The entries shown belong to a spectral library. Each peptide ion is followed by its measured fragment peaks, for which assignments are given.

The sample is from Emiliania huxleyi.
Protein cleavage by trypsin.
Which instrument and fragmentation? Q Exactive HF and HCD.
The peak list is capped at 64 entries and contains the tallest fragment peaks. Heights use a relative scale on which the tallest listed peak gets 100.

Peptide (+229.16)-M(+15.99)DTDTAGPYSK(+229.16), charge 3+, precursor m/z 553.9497
136.076; 16 Imm-Y
147.077; 3
155.082; 15
158.092; 3
173.150; 8
175.119; 9
176.160; 6
186.153; 5
188.160; 8
230.170; 100 intact tag
233.129; 32
248.181; 12
261.124; 5
273.213; 8
274.141; 4
301.208; 11
313.207; 3
313.244; 3
315.259; 3
317.203; 6
330.234; 4
343.255; 4
353.210; 4 y4-H2O(2+)
358.229; 3
362.215; 5 y4(2+)
376.276; 59 y1
402.255; 5
428.234; 11 b2-CH4SO
430.250; 20
440.189; 9
445.298; 3 y2-H2O
462.304; 4
463.308; 84 y2
491.303; 3
492.233; 4 b2
517.319; 3
529.283; 3 b3-CH4SO
530.322; 3
543.334; 3
544.337; 7
545.314; 3
562.340; 4
593.280; 3 b3
608.361; 7 y3-H2O
614.372; 3
615.375; 3
626.371; 33 y3
644.309; 18 b4-CH4SO
675.424; 3
676.428; 4
708.307; 5 b4
723.424; 6 y4
727.346; 8
729.399; 5
730.401; 10
745.357; 4 b5-CH4SO
748.409; 3
791.345; 5 b5-H2O
809.355; 4 b5
816.395; 3 b6-CH4SO
873.416; 4 b7-CH4SO
876.505; 3
947.543; 5
948.542; 13
Est. probability: 0.99

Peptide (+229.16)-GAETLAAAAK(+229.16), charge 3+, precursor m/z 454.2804
110.072; 7
112.087; 8
115.087; 25
116.071; 8
120.081; 12
136.076; 5
143.082; 12
158.093; 24
172.108; 4
173.150; 9
175.119; 42
176.160; 8
186.153; 7
188.160; 10
215.114; 8
217.134; 5
229.167; 4
230.171; 100 intact tag
232.141; 5
248.181; 25
255.145; 5
280.220; 4
285.658; 8
287.192; 4 b1
292.181; 5
315.259; 4
317.202; 9
330.234; 4 a2
331.209; 4
339.234; 4
342.200; 9
343.255; 7
358.229; 10 b2
367.229; 11
376.276; 62 y1
379.209; 7
393.234; 4
400.276; 4
408.274; 8
436.276; 4
447.313; 51 y2
459.277; 5 a3
464.271; 21
487.272; 23 b3
487.308; 4
518.351; 20 y3
529.318; 4
544.293; 7
546.381; 5
549.360; 5
560.325; 5 a4
570.309; 32 b4-H2O
577.355; 20
588.320; 52 b4
589.387; 10 y4
602.899; 4
603.403; 4
620.361; 4
673.409; 6 a5
683.394; 4 b5-H2O
701.403; 20 b5
750.428; 8
752.440; 7
772.439; 5 b6
Est. probability: 0.99

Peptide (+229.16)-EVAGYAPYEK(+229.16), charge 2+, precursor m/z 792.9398
100.104; 2
110.072; 2
120.081; 2
136.076; 6 Imm-Y
141.103; 2 int(AP-CO)
155.126; 1
156.123; 2
157.097; 2
158.093; 2
158.136; 2
169.097; 2 int(AP)
173.150; 6
175.119; 7
175.157; 3
176.160; 4
186.153; 8
187.108; 2
188.160; 7
228.135; 2 int(VAG)
229.167; 6
230.171; 100 intact tag
233.129; 3
247.197; 2
248.181; 8
273.212; 4
287.192; 2
301.208; 4
313.244; 2
317.202; 3
331.209; 2
331.218; 20 a1
331.255; 2
344.213; 2
358.210; 2
359.213; 42 b1
376.276; 31 y1
377.239; 2
390.166; 2 int(PYE)
395.248; 2
430.287; 11 a2
433.298; 3
457.298; 2
458.282; 19 b2
487.307; 2 y2-H2O
501.324; 2 a3
505.319; 8 y2
520.330; 2
529.319; 10 b3
586.341; 20 b4
591.367; 11
668.384; 3 y3
721.409; 8 a5
749.404; 10 b5
765.435; 17 y4
775.420; 2
820.442; 7 b6
836.472; 5 y5
1056.557; 3 y7
1127.592; 2 y8
1413.910; 2
Est. probability: 0.99

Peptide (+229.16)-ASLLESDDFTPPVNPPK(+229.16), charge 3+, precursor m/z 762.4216
103.055; 3
110.072; 5
120.081; 37 Imm-F
136.076; 9
167.082; 9
167.118; 7 int(PP-CO)
169.097; 3
169.134; 30 int(PV-CO)
171.113; 4 int(TP-CO)
173.150; 5
175.119; 7
176.160; 3
184.108; 5 int(NP-CO)
186.153; 5
188.160; 5
195.113; 10 int(PP)
197.129; 19 int(PV)
199.108; 4 int(TP)
203.066; 3 int(SD)
212.103; 4 int(NP)
213.087; 3
214.119; 3 int(VN)
230.170; 72 intact tag
235.108; 4
237.168; 11 y2(2+)
248.181; 8
249.124; 3 int(FT)
266.187; 3
273.213; 7 a1
283.177; 4
285.694; 29 y3(2+)
294.181; 18 int(PPV)
301.208; 8 b1
311.172; 21 int(PVN)
315.260; 4
317.202; 3
325.689; 10
329.239; 4
343.254; 7
359.249; 4 y1-NH3
363.203; 4
375.273; 5
376.276; 100 y1
380.229; 7
388.239; 12 b2
391.198; 11
408.224; 33 int(PPVN)
440.776; 7 y6(2+)
472.325; 3
473.329; 75 y2
483.313; 4 b3-H2O
488.802; 5
489.303; 69 y7(2+)
501.324; 18 b3
552.371; 8 y3-H2O
569.379; 3
570.382; 67 y3
614.408; 15 b4
667.398; 4 y4-NH3
684.425; 13 y4
743.451; 7 b5
880.544; 3 y6
945.509; 3 b7
1060.538; 8 b8
Est. probability: 0.99

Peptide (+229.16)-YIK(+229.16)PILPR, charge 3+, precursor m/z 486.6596
110.072; 13
112.087; 6 Imm-R-NH3
115.087; 7
116.071; 4
120.081; 4
136.076; 7 Imm-Y
140.082; 11
154.086; 9
156.123; 3
157.109; 3 y1-H2O
158.093; 13 y1-NH3
173.150; 6
175.119; 27 y1
176.160; 3
183.149; 11
186.153; 5
188.160; 5
211.144; 8
212.140; 8
229.167; 3
230.171; 100 intact tag
239.665; 3
247.178; 5
248.181; 60
255.145; 25 y2-NH3
257.171; 4
272.172; 11 y2
313.244; 3
324.228; 3 int(PIL)
365.239; 9 a1
368.229; 5 y3-NH3
368.742; 3
376.276; 19
385.256; 4 y3
386.260; 8
388.240; 5
393.234; 18 b1
404.233; 4
404.734; 24
418.294; 6
431.790; 4
432.292; 38 b3(2+)
459.313; 4
461.276; 4
476.829; 4 y6(2+)
480.818; 3 b4(2+)
506.318; 9 b2
523.363; 24
533.371; 4 y7(2+)
536.870; 3
537.360; 19 b5(2+)
579.906; 4
593.903; 7 b6(2+)
595.393; 18 y5
614.903; 3
616.851; 4
650.422; 3
650.921; 7
651.422; 10
651.925; 11
652.426; 12
708.459; 3
1147.727; 5
1149.726; 6
Est. probability: 0.99

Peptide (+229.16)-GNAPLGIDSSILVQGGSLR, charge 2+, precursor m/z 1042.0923
116.071; 4
141.066; 6
158.093; 8 y1-NH3
169.061; 5
173.129; 5 int(SI-CO)
173.150; 4
175.119; 25 y1
176.160; 6
183.149; 12
186.088; 7 int(NA)
186.153; 8
188.160; 10
201.124; 4 int(SI)
230.170; 85 intact tag
247.197; 4
259.197; 14 a1
268.166; 7 int(PLG)
270.145; 2
271.177; 4 y2-NH3
278.150; 7
287.192; 38 b1
288.203; 2 y2
296.161; 2
303.544; 3
304.219; 4
315.260; 4
343.255; 5
344.214; 6
353.255; 4
356.213; 13
373.240; 43 a2
376.276; 15
401.235; 100 b2
407.193; 6
426.761; 5
432.257; 4 y4
444.277; 78 a3
459.313; 2
472.252; 6 y5-NH3
472.272; 67 b3
489.279; 12 y5
496.241; 4
496.278; 7 int(PLGID)
497.246; 6
569.325; 8 b4
587.299; 56
600.310; 7 y6-NH3
617.338; 4 y6
630.377; 16
654.415; 15 a5
682.409; 16 b5
684.351; 4
694.375; 4
716.406; 6 y7
739.431; 20 b6
852.513; 6 b7
967.543; 11 b8
1033.582; 4 precursor-NH3(2+)
1034.585; 5
1116.638; 23 y11
1231.661; 5 y12
1254.691; 2 b11
1406.500; 9
1611.906; 5 y16
Est. probability: 0.99